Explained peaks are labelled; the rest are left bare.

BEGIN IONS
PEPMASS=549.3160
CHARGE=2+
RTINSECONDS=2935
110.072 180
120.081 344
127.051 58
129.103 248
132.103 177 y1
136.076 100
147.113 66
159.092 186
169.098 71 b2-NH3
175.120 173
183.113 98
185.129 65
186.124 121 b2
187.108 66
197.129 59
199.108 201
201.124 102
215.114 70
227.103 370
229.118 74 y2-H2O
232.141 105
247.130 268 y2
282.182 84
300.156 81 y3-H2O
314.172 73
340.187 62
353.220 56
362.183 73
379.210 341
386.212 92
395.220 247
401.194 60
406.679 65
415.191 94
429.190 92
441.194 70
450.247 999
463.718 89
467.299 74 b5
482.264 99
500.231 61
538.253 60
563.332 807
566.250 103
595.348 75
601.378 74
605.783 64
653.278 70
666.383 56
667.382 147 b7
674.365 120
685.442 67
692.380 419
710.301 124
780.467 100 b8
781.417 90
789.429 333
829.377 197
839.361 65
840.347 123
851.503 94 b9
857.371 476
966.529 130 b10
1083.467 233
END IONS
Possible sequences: {"GKPAIAELADL": "highly likely, 90%"}
Elemental formula: C49H84N12O16; Calculated monoisotopic mass: 1096.6128 Da; Mass error: +4.2 ppm; Explained intensity: 13%; Backbone bonds with an ion: 6 of 10; Observed mass: 1096.617 Da
Probable second peptide in the scan: GNWAHSGFPEIAFGR (3+), giving y1 175.12, y2 232.14, y3 379.21, b4 429.19, y4 450.25, y5 563.33, b5 566.25, b6 653.28, y6 692.38, b7 710.30, y7 789.43, b8 857.37, b10 1083.47

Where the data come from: The protein sample was treated with trypsin for digestion. Mass spectrometer Orbitrap Fusion Lumos, fragmentation HCD.